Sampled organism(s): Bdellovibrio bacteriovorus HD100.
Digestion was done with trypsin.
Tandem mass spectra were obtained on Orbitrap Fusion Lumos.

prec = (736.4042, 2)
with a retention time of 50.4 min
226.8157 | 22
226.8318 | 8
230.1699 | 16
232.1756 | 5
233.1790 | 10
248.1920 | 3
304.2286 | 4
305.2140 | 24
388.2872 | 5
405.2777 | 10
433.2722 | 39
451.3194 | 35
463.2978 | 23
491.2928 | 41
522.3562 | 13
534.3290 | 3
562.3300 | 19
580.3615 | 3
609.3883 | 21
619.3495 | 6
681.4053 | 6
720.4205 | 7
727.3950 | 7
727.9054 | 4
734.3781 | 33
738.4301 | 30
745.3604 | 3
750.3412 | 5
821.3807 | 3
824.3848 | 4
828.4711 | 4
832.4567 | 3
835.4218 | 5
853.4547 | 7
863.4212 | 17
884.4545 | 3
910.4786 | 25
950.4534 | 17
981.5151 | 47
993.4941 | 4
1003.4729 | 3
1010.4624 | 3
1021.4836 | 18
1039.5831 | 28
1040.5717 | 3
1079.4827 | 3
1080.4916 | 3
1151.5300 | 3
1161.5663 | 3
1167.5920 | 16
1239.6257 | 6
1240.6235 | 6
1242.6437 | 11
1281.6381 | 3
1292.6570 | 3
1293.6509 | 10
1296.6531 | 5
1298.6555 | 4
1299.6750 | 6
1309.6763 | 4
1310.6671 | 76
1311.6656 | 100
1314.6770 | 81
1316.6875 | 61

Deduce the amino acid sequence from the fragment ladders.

Given a precursor m/z of 736.4042 and a charge of 2+, the neutral mass equals 1470.794 Da.

y series, read from the C-terminus, beginning at water plus a proton (19.018):
y1 451.3194: +432.3016 = K(+304.21)
y2 522.3562: +71.0368 = A
y3 609.3883: +87.0321 = S
y4 738.4301: +129.0418 = E
y5 853.4547: +115.0246 = D
y6 910.4786: +57.0239 = G
y7 981.5151: +71.0365 = A
From the last y ion to the intact peptide (MH+): 490.29 = W with the terminal +304.21

The b-ion series, read from the N-terminus, with a start of 1.007 (one proton):
b1 491.2928: +490.2855 = W with the terminal +304.21
b2 562.3300: +71.0372 = A
b3 619.3495: +57.0195 = G
b4 734.3781: +115.0286 = D
b5 863.4212: +129.0431 = E
b6 950.4534: +87.0322 = S
b7 1021.4836: +71.0302 = A
Final b -> MH+ less water: 432.31 = K(+304.21)

The matching sequence is (tmtpro)-WAGDESAK(tmtpro), which has a calculated mass of 1470.796 Da.

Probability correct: 0.99
Annotation:
  451.3194 y1
  522.3562 y2
  609.3883 y3
  738.4301 y4
  853.4547 y5
  910.4786 y6
  981.5151 y7
  491.2928 b1
  562.3300 b2
  619.3495 b3
  734.3781 b4
  863.4212 b5
  950.4534 b6
  1021.4836 b7
  720.4205 y4-H2O
  1003.4729 b7-H2O
  463.2978 a1
  835.4218 a5
  993.4941 a7
  727.3950 prec-H2O^2
  305.2140 cleaved tag